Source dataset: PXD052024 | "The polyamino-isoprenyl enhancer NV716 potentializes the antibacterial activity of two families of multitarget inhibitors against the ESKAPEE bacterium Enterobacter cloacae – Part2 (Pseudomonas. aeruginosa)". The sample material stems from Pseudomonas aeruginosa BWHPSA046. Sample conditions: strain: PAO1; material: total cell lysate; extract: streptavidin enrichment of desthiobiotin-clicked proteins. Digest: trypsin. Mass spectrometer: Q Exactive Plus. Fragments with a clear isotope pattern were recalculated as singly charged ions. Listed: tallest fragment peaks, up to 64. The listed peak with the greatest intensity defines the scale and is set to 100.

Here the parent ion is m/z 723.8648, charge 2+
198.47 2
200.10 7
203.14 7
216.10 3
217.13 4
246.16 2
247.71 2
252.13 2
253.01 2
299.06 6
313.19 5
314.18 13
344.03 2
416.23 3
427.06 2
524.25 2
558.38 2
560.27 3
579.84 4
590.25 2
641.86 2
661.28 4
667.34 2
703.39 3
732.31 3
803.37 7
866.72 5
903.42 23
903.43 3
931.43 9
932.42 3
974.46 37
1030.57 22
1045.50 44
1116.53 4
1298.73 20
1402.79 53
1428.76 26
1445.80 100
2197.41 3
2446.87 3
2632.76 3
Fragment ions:
203.14,y2
314.18,b3
903.42,b8
974.46,b9
1045.50,b10
1116.53,b11
313.19,y3-18
Proposed peptides:
- (+43.01)-AAKPAEYEAAAQIA 25%
- AAK(+43.01)PAEYEAAAQIA 15%
Neutral mass: 1445.715 Da